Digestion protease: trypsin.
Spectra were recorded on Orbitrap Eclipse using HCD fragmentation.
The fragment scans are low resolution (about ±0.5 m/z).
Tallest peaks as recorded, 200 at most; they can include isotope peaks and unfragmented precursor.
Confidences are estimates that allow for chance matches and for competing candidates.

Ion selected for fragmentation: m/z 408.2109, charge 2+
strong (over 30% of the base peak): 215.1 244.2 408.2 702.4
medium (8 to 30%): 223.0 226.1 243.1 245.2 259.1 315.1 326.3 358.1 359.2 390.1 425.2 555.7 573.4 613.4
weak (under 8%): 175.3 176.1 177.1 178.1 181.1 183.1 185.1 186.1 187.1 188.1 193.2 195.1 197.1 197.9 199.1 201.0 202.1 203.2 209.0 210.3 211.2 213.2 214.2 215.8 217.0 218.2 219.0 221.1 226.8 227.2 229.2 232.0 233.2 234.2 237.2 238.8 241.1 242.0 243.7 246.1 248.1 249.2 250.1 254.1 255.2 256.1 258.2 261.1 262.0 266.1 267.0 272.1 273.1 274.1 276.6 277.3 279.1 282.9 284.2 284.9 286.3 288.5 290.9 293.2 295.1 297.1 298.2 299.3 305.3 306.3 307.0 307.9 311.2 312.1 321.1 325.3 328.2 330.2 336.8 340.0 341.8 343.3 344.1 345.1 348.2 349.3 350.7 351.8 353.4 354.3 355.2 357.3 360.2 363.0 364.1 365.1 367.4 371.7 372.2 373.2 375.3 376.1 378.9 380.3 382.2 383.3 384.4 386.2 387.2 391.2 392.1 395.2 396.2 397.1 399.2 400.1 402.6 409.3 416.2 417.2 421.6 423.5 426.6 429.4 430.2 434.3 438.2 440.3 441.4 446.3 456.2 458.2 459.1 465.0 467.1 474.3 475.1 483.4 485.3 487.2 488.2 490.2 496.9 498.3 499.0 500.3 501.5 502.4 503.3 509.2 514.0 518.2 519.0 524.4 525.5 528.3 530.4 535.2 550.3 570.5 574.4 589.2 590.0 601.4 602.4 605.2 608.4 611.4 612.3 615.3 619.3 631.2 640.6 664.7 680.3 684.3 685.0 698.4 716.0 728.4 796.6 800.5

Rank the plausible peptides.
IEDVDPK 95%

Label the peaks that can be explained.
a2 215.1 | y2-H2O or b2-NH3 226.1 | b2 243.1 | y2 244.2 | b3 358.1 | y3 359.2 | y3 M+1 360.2 | y5 573.4 | y5 M+1 574.4 | y6 702.4

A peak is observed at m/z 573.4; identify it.
m/z 573.4 is y5: the last 5 residues (DVDPK), charge 1+.

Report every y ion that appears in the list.
y2, y3, y5 and y6.

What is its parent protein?
Necdin (Ndn, P25233), residues 66 to 72.